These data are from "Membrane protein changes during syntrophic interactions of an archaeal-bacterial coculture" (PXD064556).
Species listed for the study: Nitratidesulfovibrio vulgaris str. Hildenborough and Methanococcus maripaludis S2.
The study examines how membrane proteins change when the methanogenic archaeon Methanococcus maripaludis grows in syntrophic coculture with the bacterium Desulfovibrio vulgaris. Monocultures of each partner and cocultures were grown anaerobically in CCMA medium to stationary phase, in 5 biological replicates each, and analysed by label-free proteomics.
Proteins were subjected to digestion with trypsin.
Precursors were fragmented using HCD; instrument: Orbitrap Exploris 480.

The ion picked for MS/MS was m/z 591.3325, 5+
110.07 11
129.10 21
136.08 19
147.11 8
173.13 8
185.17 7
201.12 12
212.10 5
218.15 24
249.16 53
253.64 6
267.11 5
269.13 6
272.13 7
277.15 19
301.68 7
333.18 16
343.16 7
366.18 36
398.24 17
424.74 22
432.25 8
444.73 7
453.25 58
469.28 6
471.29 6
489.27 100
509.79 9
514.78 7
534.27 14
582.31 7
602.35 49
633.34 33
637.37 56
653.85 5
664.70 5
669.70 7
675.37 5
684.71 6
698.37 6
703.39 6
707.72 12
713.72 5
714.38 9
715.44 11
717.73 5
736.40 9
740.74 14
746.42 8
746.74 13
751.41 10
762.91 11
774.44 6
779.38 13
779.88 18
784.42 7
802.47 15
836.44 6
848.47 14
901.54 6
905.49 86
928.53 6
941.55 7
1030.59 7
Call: VEHPAVLSLAQHLEKNGVEVSLLGVDAK (confidence 99%)
Chemical formula: C131H218N36O41 | Precursor mass error: +6.1 ppm | Protein: Cysteine desulfurase (DVU_0664, Q72EB4) | Protein positions: 97-124 | Species: Nitratidesulfovibrio vulgaris | Neutral mass: 2951.626 Da | Order not shown by the fragments: V1-H3, P4-A5, S8-L9, A10-E14, K15-E19
Assignments: 110.07 is immonium H, 129.10 is y1-H2O, 147.11 is y1, 201.12 is a2, 218.15 is y2, 267.11 is int EH, 272.13 is int GVD, 301.68 is y6++, 333.18 is y3, 343.16 is int GVDA, 366.18 is b3, 432.25 is y4, 489.27 is y5, 534.27 is b5, 602.35 is y6, 633.34 is b6, 669.70 is y19+++, 684.71 is b19+++, 715.44 is y7, 717.73 is b20+++, 736.40 is y21+++, 746.42 is b7, 746.74 is b21+++, 762.91 is b14++, 802.47 is y8, 901.54 is y9, 928.53 is b9-H2O